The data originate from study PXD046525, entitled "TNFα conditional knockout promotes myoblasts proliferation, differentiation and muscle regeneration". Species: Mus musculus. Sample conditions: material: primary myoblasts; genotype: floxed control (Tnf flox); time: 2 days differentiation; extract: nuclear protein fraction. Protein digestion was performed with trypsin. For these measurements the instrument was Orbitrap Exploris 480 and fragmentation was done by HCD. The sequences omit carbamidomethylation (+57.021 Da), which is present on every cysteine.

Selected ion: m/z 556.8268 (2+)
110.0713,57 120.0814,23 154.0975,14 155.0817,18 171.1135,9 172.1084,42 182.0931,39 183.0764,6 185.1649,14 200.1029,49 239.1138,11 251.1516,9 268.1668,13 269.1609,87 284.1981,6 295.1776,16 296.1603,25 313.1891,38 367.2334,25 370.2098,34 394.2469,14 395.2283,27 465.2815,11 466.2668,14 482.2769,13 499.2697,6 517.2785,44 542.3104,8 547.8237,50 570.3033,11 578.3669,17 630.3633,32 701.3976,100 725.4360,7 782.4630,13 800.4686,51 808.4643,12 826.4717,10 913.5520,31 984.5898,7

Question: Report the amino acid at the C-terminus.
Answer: L/I = leucine or isoleucine.

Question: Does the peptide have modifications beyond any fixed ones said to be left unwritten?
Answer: Modifications to report: none.

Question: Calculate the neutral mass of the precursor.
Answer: 1111.639 Da [(m/z − 1.00728) × 2].

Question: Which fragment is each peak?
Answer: 110.0713: immonium H | 120.0814: immonium F | 171.1135: internal VA | 172.1084: a2 | 182.0931: b2-H2O | 183.0764: b2-NH3 | 200.1029: b2 | 239.1138: internal TH | 251.1516: y2-H2O | 269.1609: y2 | 284.1981: internal ALV | 295.1776: b3-H2O | 296.1603: b3-NH3 | 313.1891: b3 | 370.2098: y3 | 394.2469: b4-H2O | 395.2283: b4-NH3 | 465.2815: b5-H2O | 466.2668: b5-NH3 | 482.2769: b9-H2O^2 | 499.2697: y4-H2O | 517.2785: y4 | 547.8237: prec-H2O^2 | 578.3669: b6-H2O | 630.3633: y5 | 701.3976: y6 | 725.4360: b7-H2O | 782.4630: y7-H2O | 800.4686: y7 | 913.5520: y8 | 984.5898: y9

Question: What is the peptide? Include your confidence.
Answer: QALVAIFTHL [near certain]